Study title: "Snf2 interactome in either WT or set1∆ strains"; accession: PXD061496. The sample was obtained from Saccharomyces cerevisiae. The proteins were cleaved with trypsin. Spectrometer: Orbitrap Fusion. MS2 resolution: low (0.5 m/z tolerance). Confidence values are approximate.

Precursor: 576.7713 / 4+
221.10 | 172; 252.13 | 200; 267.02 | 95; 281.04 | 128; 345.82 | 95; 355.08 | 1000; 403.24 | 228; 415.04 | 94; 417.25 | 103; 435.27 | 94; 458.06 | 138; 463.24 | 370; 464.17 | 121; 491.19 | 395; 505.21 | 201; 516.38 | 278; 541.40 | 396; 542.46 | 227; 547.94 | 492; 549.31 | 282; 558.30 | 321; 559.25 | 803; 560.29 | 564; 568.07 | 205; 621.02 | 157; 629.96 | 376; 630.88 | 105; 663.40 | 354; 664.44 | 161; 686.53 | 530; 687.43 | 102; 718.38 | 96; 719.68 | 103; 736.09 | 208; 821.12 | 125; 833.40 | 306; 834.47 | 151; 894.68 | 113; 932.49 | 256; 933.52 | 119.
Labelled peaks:
y6 663.40
y16^3 568.07
y18^3 629.96
b4 417.25
b5 516.38
b15^3 505.21
b16^3 547.94
y9-H2O 932.49
y6 iso1 664.44
y9-H2O iso1 933.52
Interpretation: [-17.0265]-QAYAVSEKAGHQTSAESWGTGR - fairly confident, 90%
PTMs: cyclisation to pyroglutamate on the N-terminus
Chemical formula: C98H146N30O35
Precursor error: -0.3 ppm
Neutral mass: 2303.056 Da
Residues whose order the peaks leave open: Q1-A4, E7-A15, S17-R22